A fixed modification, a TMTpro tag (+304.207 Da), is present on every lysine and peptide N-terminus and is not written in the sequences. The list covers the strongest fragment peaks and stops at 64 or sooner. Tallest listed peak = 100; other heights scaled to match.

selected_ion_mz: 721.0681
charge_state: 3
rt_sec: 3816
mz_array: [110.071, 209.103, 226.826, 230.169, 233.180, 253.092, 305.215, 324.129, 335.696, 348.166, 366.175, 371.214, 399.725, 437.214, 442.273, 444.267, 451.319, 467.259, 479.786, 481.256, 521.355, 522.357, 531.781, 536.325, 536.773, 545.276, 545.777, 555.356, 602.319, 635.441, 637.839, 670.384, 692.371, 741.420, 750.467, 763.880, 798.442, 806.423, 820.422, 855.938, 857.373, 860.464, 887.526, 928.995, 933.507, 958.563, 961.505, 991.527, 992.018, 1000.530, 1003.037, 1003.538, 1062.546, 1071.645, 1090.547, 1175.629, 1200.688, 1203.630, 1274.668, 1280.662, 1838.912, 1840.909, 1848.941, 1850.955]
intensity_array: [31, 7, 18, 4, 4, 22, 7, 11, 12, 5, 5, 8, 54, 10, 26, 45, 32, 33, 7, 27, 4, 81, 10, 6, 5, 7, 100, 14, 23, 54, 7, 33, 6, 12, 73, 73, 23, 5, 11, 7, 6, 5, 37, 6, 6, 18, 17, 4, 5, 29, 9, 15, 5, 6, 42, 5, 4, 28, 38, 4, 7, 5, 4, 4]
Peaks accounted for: 451.32 -> y1 +K, 522.36 -> y2 +A, 635.44 -> y3 +I, 750.47 -> y4 +D, 887.53 -> y5 +H, 444.27 -> y5++, 958.56 -> y6 +A, 479.79 -> y6++, 1071.65 -> y7 +L, 536.33 -> y7++, 1200.69 -> y8 +E, 860.46 -> y13++, 442.27 -> b1 +H, 555.36 -> b2 +L, 670.38 -> b3 +D, 335.70 -> b3++, 741.42 -> b4 +A, 371.21 -> b4++, 798.44 -> b5 +G, 399.73 -> b5++, 961.51 -> b6 +Y, 481.26 -> b6++, 1090.55 -> b7 +E, 545.78 -> b7++, 1203.63 -> b8 +L, 602.32 -> b8++, 1274.67 -> b9 +A, 637.84 -> b9++, 763.88 -> b11++ +HD, 820.42 -> b12++ +I, 855.94 -> b13++ +A, 536.77 -> b7-H2O++, 933.51 -> a6, 1062.55 -> a7, 1175.63 -> a8, 209.10 -> int(AH), 253.09 -> int(HD), 324.13 -> int(AHD), 366.18 -> int(HDI), 437.21 -> int(LAHD), 110.07 -> immonium H, 305.22 -> tag ion
Proposed sequence: HLDAGYELAHDIAK, confident
Monoisotopic mass: 2160.1824 Da
Precursor mass error: +0.0 ppm
Explained intensity: 84%
Bond coverage: 13 of 13
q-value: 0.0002
Protein: Urocanate hydratase (hutU, Q6MJM2)
Protein positions: 530-543

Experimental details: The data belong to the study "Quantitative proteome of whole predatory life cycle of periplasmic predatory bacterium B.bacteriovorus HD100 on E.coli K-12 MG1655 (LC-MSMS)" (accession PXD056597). Derived from Bdellovibrio bacteriovorus HD100. The protein sample was treated with trypsin for digestion. Data were collected on Orbitrap Fusion Lumos.